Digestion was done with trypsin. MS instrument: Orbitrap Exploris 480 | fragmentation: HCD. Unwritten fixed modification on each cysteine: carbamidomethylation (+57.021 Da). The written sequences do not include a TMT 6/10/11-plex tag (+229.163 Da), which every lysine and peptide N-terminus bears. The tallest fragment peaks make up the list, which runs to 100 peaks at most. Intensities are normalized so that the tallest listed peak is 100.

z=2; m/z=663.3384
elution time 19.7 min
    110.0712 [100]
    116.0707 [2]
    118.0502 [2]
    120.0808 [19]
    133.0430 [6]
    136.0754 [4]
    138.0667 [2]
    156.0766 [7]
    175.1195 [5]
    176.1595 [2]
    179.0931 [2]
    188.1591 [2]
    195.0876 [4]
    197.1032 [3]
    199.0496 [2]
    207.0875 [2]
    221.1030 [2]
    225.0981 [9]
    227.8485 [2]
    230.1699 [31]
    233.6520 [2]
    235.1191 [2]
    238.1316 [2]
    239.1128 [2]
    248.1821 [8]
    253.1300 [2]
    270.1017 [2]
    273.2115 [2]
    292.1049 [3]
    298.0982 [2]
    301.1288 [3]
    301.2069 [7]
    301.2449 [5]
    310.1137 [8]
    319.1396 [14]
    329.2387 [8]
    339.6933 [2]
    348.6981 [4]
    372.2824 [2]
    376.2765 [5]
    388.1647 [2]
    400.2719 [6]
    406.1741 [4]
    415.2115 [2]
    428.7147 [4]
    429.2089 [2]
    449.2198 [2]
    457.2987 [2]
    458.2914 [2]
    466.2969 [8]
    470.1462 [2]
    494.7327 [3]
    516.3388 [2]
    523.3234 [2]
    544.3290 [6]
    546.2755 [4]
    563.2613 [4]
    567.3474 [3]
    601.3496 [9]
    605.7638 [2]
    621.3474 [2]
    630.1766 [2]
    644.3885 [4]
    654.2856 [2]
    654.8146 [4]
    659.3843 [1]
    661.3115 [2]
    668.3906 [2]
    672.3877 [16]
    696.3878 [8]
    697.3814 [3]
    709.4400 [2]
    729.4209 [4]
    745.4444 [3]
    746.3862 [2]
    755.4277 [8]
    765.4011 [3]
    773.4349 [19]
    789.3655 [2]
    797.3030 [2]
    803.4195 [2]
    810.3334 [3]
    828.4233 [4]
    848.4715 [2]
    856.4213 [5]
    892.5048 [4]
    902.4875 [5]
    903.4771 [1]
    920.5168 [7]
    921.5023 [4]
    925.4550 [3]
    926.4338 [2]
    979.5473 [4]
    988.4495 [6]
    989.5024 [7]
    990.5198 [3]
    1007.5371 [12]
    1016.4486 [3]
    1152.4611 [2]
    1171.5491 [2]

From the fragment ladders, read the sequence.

Converting the precursor at m/z 663.3384 (2+) to neutral mass gives 1324.662 Da.

y ions, from the C-terminus, starting at water plus a proton (19.018):
y2 319.1396: +300.1218 = perhaps H + Y, or N + W (order unknown)
y3 406.1741: +87.0345 = S
y5 654.2856: +248.1115 = perhaps F + T (order unknown)
The whole peptide (MH+) lies 671.38 above the last y ion, matching a gap that this step does not resolve

b series, read from the N-terminus, beginning at a proton (1.007):
b1 301.2069: +300.1996 = A with the terminal +229.16
b2 400.2719: +99.0650 = V
b3 457.2987: +57.0268 = G
b4 544.3290: +87.0303 = S
b5 601.3496: +57.0206 = G
b6 672.3877: +71.0381 = A
b7 773.4349: +101.0472 = T
b9 1007.5371: +234.1022 = perhaps A + Y, or F + S, or H + P (order unknown)
How far from the last b ion to MH+ minus water? 300.12 = perhaps H + Y, or N + W (order unknown)

From b 773.4349, y 406.1741 and the neutral mass: 147.07 = F

Putting the steps together: AVGSGATFS<300.1218>. This is not a full sequence.

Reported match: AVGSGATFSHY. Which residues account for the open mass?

- HY: calculated 300.122, observed 300.1218
Calculated mass 1324.661 Da; observed 1324.662 Da.

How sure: secure
What each peak is: 110.0712: imm H, 120.0808: imm F, 136.0754: imm Y, 197.1032: internal-SH-CO, 207.0875: internal-SH-H2O, 225.0981: internal-SH, 230.1699: whole tag, 273.2115: a1, 301.1288: y2-H2O, 301.2069: b1, 319.1396: y2, 372.2824: a2, 388.1647: y3-H2O, 400.2719: b2, 406.1741: y3, 457.2987: b3, 544.3290: b4, 601.3496: b5, 644.3885: a6, 654.2856: y5, 672.3877: b6, 745.4444: a7, 755.4277: b7-H2O, 773.4349: b7, 902.4875: b8-H2O, 979.5473: a9, 1007.5371: b9